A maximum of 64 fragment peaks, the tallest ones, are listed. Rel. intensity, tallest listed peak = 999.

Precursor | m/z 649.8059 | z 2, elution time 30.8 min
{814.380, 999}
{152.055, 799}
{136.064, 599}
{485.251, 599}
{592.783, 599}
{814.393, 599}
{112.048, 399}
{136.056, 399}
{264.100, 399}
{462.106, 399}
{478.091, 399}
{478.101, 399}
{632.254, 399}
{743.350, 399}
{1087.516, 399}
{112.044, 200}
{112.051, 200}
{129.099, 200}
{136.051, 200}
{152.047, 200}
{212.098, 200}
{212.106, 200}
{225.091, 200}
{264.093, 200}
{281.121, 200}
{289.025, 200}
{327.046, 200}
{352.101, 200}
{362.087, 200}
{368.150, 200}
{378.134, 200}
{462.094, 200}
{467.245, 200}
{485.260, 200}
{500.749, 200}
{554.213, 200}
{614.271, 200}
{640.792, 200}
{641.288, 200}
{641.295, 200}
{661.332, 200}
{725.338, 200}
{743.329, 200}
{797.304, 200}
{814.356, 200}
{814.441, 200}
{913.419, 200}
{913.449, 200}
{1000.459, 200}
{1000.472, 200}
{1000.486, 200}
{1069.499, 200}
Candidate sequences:
* NPSSVAEEHSNK (high, 99%)
Calculated monoisotopic mass: 1297.5899 Da
Error: +5.7 ppm
Share of listed intensity explained: 36%
Backbone bonds with an ion: 7 of 11
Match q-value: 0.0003
Organism: Chlamydomonas reinhardtii
Precursor neutral mass: 1297.597 Da
Peak labels: y7 (814.380) | y4 (485.251) | y11^2 (592.783) | y10 (1087.516) | b2 (212.106) | b3-18 (281.121) | b4-18 (368.150) | y4-18 (467.245) | y9^2 (500.749) | p-18^2 (640.792) | p-17^2 (641.288) | p-18^2 13C (641.295) | y6-18 (725.338) | y6 (743.329) | b8 (814.356) | y8 (913.449) | y9 (1000.472) | y10-18 (1069.499)

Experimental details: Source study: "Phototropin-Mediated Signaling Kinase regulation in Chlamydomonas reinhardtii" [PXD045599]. Biological source: Chlamydomonas reinhardtii. Digestion protease: trypsin. Which instrument? TripleTOF 5600.